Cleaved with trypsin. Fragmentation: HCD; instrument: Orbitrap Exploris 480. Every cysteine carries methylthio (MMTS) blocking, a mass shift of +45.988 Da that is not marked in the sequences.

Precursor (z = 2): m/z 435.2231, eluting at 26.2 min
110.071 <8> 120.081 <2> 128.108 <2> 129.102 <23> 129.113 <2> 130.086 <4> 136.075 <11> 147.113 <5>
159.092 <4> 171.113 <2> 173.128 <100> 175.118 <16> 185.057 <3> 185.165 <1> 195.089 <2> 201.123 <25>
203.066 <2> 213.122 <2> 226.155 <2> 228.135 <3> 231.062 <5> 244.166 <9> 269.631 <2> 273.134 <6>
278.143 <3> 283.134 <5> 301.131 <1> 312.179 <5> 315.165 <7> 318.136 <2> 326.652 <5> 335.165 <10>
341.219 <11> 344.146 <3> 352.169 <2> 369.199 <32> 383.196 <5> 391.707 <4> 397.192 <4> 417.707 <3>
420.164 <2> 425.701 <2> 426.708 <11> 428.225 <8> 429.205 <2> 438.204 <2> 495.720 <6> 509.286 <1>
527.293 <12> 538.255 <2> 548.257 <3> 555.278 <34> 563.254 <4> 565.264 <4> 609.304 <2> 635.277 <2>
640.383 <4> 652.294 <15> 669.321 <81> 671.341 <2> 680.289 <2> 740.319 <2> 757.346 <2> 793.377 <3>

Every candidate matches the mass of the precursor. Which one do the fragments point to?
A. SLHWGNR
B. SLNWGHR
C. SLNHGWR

Pick B, SLNWGHR.

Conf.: 0.99
Fragment matches: 110.07 = immonium H; 129.11 = immonium R; 159.09 = immonium W; 173.13 = a2; 175.12 = y1; 195.09 = int GH; 201.12 = b2; 228.14 = int LN; 269.63 = y4-NH3^2; 273.13 = int NW-CO; 278.14 = y4^2; 301.13 = int NW; 312.18 = y2; 315.17 = b3; 326.65 = y5-NH3^2; 335.17 = y5^2; 352.17 = y3-NH3; 369.20 = y3; 383.20 = y6-NH3^2; 391.71 = y6^2; 426.71 = prec-NH3^2; 538.26 = y4-NH3; 555.28 = y4; 652.29 = y5-NH3; 669.32 = y5